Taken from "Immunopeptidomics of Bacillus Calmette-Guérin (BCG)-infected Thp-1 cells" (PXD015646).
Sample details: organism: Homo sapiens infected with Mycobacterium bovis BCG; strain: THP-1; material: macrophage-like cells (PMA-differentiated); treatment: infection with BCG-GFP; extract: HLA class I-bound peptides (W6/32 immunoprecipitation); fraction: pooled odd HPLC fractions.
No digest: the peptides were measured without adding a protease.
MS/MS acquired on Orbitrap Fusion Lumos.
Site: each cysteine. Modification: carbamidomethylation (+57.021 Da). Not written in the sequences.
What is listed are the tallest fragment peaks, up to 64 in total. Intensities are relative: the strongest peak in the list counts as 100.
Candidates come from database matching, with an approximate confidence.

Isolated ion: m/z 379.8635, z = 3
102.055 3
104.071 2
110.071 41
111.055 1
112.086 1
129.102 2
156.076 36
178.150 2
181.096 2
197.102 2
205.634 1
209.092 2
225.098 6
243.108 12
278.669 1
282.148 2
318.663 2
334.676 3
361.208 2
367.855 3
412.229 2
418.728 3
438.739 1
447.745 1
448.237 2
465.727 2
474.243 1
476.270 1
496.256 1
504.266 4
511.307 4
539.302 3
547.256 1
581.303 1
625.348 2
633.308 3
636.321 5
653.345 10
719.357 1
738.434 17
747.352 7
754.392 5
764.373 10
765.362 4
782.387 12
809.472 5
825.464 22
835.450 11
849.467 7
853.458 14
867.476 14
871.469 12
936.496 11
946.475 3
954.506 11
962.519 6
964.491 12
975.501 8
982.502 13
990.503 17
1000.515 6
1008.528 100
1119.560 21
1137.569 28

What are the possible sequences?
EPRRENISH
How sure: 99%

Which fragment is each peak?
156.076 [y1]; 243.108 [y2]; 1008.528 [y8]; 539.302 [b4]; 334.676 [b5++]; 782.387 [b6]; 448.237 [b7++]; 982.502 [b8]; 225.098 [y2-H2O]; 496.256 [y8-NH3++]; 209.092 [b2-H2O]; 764.373 [b6-H2O]; 765.362 [b6-NH3]; 964.491 [b8-H2O]; 102.055 [a1]; 511.307 [a4]; 754.392 [a6]; 954.506 [a8]; 1137.569 [parent]; 653.345 [internal PRREN]; 110.071 [imm(H)]; 112.086 [imm(R-NH3)]

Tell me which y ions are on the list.
y1, y2 and y8.